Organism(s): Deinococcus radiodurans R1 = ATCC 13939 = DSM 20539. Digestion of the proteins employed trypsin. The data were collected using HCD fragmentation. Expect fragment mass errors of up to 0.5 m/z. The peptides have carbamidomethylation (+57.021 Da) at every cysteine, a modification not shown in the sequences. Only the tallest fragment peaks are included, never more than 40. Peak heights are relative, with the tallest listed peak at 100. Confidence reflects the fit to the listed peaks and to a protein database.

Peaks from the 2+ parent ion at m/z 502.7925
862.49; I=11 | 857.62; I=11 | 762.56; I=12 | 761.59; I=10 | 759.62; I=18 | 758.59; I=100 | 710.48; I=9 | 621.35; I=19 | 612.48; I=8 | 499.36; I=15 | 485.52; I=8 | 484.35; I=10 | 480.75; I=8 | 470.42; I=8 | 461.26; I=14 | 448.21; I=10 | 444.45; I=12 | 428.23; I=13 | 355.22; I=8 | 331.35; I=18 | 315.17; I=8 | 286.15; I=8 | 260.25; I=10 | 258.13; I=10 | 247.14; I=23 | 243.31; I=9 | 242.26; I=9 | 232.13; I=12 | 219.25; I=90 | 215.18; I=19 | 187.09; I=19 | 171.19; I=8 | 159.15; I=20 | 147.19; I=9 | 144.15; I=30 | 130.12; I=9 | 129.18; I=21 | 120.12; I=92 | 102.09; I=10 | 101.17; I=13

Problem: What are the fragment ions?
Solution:
ion	m/z
y1 +K	147.19
y2 +L	260.25
y3 +A	331.35
y4 +I	444.45
y7 +GEQ	758.59
y8 +V	857.62
b2 +FV	247.14
y1-H2O	129.18
y2-H2O	242.26
y2-NH3	243.31
b3-H2O	286.15
a2	219.25
y7 iso1	759.62

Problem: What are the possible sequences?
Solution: FVGEQIALK (confident, 99%)

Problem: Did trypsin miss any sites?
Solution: Count: 0.

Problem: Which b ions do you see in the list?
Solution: b2.

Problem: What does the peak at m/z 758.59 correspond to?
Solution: The peak at m/z 758.59 is y7: the last 7 residues (GEQIALK), charge 1+.

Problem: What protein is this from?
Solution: Large ribosomal subunit protein uL6 (rplF, Q9RSL3), residues 164 to 172.